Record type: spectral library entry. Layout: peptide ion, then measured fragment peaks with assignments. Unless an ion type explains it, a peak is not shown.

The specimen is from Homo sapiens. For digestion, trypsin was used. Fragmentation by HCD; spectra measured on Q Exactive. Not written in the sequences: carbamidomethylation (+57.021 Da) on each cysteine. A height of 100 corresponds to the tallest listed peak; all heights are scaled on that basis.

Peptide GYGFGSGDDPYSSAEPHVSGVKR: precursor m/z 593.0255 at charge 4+
175.12 10 y1
177.10 12 internal GF-CO
193.10 51 a2
201.09 4 internal AE
205.10 7 internal GF
221.09 21 b2
233.13 10 internal PY-CO
235.12 7 internal PH
261.12 6 internal PY
278.11 21 b3
288.08 5 internal GDD
317.11 3 internal GSGD
375.11 3 internal SGDD
375.15 3 internal SSAE
391.73 9 y7(2+)
440.26 63 y8(2+)
495.78 7 y9-H2O(2+)
504.78 6 y9(2+)
505.26 21 y14(3+)
540.30 14 y10(2+)
546.33 19 y5
551.22 5 b6-H2O
583.82 34 y11(2+)
618.33 8 y12-H2O(2+)
627.33 100 y12(2+)
635.27 4 internal PYSSAE
645.40 14 y6
708.86 24 y13(2+)
741.28 3 b8
748.38 8 y14-H2O(2+)
757.39 34 y14(2+)
782.46 4 y7
814.91 7 y15(2+)
838.30 17 b9-H2O
856.31 21 b9
879.51 38 y8
900.93 6 y17(2+)
935.35 4 b10-H2O
953.36 7 b10
972.96 5 y19(2+)
Confidence: very high, 99%